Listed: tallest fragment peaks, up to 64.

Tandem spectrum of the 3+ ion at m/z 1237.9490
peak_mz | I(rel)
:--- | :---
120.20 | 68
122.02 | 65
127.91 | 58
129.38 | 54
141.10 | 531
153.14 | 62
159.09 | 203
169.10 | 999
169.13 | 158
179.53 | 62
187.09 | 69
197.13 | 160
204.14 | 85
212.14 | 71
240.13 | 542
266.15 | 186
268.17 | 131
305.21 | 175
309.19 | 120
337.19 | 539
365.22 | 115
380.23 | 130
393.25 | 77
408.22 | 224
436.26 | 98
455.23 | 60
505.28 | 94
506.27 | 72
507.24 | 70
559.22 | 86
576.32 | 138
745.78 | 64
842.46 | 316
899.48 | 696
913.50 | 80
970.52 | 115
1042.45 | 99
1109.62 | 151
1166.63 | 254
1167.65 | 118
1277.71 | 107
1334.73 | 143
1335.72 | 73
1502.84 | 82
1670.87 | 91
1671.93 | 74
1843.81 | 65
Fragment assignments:
y(4): 507.24
y(8): 899.48
y(9): 970.52
y(11): 1166.63
y(13): 1334.73
y(15): 1502.84
b(5)-H2O: 559.22
int(APA): 240.13
int(PAP): 266.15
int(APV): 268.17
int(PAAP): 337.19
int(PAPV): 365.22
int(PPVV): 393.25
int(PAAPA): 408.22
int(PAPVA): 436.26
imm W: 159.09
Proposed sequence: DSSWTPATANALC[+57.0215]DGALAPAAPAPAPAPVAPPVVSSE[+57.0215]K (less likely) or DSSWTPATANALC[+57.0215]DGALAPAAPAPAPAPVAPPVVSSEK[+57.0215] (less likely)
The fragments leave the site open.

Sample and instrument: The sample analysed here came from Cupriavidus necator H16. Recorded for this sample: strain: Re2058/pCB113 (derived from H16); material: promoter pull-down eluate from crude protein extract; medium: mineral salts medium with canola oil and urea; treatment: promoter DNA pull-down. Digestion was done with trypsin. Instrument for these spectra: Q Exactive HF. Fragment peaks have been charge-reduced to 1+ wherever their charge could be determined.